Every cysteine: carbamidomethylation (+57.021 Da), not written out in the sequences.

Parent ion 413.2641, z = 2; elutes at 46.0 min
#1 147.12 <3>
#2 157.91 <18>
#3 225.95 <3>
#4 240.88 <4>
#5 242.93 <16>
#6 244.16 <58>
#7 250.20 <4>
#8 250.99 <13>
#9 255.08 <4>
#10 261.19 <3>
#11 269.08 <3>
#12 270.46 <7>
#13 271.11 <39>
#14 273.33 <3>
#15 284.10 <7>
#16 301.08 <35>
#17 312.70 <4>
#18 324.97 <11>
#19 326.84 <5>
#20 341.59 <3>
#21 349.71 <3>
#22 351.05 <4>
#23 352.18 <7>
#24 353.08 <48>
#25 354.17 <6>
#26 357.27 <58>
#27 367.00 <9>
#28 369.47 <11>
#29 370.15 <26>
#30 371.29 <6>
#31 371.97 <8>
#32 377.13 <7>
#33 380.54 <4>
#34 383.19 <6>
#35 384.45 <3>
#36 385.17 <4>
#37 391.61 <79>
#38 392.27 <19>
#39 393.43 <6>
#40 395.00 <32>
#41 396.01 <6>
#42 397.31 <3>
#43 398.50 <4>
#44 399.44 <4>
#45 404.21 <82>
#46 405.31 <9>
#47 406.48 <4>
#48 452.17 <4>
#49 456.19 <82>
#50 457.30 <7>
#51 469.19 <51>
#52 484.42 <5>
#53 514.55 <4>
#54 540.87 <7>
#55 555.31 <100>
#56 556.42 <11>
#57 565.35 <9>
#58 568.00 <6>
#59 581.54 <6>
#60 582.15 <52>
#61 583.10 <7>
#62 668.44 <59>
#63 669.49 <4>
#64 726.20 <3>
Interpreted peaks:
y1 147.12
b1 157.91
y2 244.16
b2 271.11
b3-H2O 352.18
b3-NH3 353.08
b3-NH3 isotope 354.17
y3 357.27
b3 370.15
b3 isotope 371.29
p-H2O++ 404.21
b4-NH3 452.17
y4 456.19
y4 isotope 457.30
b4 469.19
y5 555.31
y5 isotope 556.42
b5-NH3 565.35
b5 582.15
b5 isotope 583.10
y6 668.44
y6 isotope 669.49
Proposed peptide: (carb)-NLVVIPK
Reliability: 0.85
Other contenders: another sequence or form 0.15
Mods: carbamylation on the N-terminus
Formula: C38H68N10O10
Bond coverage: 6 of 6
Residues the ladder does not order: none

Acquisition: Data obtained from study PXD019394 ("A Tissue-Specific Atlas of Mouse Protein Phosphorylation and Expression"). Species: Mus musculus. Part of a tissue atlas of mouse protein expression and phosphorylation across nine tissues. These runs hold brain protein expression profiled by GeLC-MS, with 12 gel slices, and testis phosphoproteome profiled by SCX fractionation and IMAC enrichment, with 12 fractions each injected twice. Digested with trypsin. The peptide ions were fragmented by CID; the mass spectrometer was LTQ Orbitrap. Fragments were measured at unit resolution, so match them within 0.5 m/z.